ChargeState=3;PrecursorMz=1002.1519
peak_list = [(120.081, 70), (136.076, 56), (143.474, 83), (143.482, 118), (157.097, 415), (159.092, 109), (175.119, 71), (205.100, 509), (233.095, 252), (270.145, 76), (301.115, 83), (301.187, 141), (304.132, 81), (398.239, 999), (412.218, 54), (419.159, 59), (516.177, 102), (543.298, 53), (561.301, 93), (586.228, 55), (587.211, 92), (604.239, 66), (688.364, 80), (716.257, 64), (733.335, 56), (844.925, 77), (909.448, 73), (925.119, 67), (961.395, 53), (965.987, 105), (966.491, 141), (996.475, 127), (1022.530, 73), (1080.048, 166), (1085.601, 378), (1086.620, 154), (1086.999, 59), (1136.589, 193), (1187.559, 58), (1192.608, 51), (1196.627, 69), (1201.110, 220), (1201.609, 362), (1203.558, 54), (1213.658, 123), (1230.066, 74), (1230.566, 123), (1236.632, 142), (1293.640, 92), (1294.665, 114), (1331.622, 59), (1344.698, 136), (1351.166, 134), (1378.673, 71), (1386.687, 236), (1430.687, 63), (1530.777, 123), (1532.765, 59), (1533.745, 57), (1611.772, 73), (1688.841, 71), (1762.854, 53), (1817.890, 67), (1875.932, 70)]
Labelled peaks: 301.187 is y3+ +PGK; 398.239 is y4+ +P; 561.301 is y5+ +Y; 1085.601 is y9+; 543.298 is y9++; 1213.658 is y10+ +Q; 1344.698 is y11+ +M; 1530.777 is y12+ +W; 1688.841 is y14+ +SA; 844.925 is y14++; 1817.890 is y15+ +E; 909.448 is y15++; 965.987 is y16++ +I; 1022.530 is y17++ +I; 1080.048 is y18++ +D; 1136.589 is y19++ +L; 1201.110 is y20++ +E; 1236.632 is y21++ +A; 1293.640 is y22++ +N; 1351.166 is y23++ +D; 1386.687 is y24++ +A; 233.095 is b2+ +TM; 304.132 is b3+ +A; 419.159 is b4+ +D; 604.239 is b6+ +NA; 961.395 is b9+ +ELD; 1187.559 is b11+ +II; 1196.627 is y10-NH3+; 1192.608 is y20-NH3++; 516.177 is b5-NH3+; 586.228 is b6-H2O+; 587.211 is b6-NH3+; 716.257 is b7-NH3+; 205.100 is a2+; 996.475 is p-NH3+++; 301.115 is internal-ADN; 412.218 is internal-PEK[+57.0215]; 688.364 is internal-PEK[+57.0215]LY; 136.076 is imm. Y; 159.092 is imm. W; 966.491 is y16++ 13C; 1201.609 is y20++ 13C
Ranking:
- TMADNAELDIIESAWMQPEK[+57.0215]LYPPGK [50%]
- TMADNAELDIIESAWMQPE[+57.0215]KLYPPGK [20%]
Same sequence; the site is what is uncertain.
Precursor neutral mass: 3003.434 Da

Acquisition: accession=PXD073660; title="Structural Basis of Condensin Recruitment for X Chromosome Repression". The sample was prepared from Caenorhabditis elegans. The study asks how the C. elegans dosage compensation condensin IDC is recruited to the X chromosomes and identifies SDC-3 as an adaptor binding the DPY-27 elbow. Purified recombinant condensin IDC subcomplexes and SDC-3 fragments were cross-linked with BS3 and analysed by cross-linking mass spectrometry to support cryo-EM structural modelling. Proteins were subjected to digestion with trypsin. Tandem mass spectra were obtained on Orbitrap Ascend.